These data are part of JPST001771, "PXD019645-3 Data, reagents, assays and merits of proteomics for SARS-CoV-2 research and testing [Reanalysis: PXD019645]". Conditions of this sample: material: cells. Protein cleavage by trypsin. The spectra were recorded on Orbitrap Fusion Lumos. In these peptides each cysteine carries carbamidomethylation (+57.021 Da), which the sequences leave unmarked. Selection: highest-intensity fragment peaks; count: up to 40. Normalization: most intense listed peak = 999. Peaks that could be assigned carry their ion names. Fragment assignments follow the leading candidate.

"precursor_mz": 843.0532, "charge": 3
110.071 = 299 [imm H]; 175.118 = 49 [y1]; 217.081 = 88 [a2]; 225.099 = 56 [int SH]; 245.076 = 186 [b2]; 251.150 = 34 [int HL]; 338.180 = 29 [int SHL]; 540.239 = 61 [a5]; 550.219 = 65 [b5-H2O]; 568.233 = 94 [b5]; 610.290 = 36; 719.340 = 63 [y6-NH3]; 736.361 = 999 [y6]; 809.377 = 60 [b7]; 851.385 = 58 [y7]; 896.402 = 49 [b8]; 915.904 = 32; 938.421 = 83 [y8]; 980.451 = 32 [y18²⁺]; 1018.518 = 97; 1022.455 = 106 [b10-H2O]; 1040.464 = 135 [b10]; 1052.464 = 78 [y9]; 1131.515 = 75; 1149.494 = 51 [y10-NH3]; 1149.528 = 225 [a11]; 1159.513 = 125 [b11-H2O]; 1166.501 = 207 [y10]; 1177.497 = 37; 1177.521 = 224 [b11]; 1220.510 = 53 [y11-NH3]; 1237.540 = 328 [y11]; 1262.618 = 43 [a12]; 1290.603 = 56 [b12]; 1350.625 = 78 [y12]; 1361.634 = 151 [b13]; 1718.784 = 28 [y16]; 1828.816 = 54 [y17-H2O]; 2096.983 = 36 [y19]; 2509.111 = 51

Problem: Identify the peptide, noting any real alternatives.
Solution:
#1 DEVSHLQSGSHLANNSDPESTFR, probability 99%

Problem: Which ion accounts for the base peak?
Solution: m/z 736.361 corresponds to y6, i.e. the last 6 residues (PESTFR), charge 1+.

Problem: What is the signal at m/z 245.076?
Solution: The signal at m/z 245.076 corresponds to b2, namely the first 2 residues (DE), charge 1+.

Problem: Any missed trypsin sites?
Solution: None were missed.

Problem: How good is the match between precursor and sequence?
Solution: +0.3 ppm, based on a calculated m/z of 843.0530.